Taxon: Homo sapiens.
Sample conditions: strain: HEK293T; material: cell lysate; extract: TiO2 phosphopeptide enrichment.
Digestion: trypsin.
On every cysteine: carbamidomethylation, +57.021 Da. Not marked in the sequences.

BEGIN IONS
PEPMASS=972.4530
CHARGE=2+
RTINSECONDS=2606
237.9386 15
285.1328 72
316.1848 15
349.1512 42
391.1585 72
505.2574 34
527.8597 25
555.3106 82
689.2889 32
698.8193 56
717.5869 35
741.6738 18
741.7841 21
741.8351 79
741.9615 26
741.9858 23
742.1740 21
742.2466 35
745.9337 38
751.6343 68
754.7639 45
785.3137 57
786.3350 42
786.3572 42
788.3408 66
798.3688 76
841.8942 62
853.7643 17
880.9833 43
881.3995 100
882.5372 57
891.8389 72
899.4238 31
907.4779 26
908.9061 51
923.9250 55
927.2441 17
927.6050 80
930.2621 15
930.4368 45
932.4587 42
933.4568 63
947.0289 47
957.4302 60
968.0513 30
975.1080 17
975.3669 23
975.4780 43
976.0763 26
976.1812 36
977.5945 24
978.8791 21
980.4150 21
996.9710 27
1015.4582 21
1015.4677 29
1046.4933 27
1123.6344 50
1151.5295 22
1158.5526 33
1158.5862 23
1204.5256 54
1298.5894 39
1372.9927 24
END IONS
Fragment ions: 881.3995: y7-H2O; 741.8351: y12++; 798.3688: y13++; 841.8942: b14++; 930.4368: b8; 349.1512: b3; 786.3350: y6; 1298.5894: y10; 1158.5526: b10; 689.2889: y5; 899.4238: y7; 1151.5295: y9
What it could be: {"GQYISPFHDIPIY(+79.97)ADK": "near certain, 98%"}
Modified residues: phosphorylation on Y13
Monoisotopic mass: 1942.8866 Da
Precursor error: +2.5 ppm
Matched intensity: 23%
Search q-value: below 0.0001
Protein: Inorganic pyrophosphatase (PPA1, Q15181)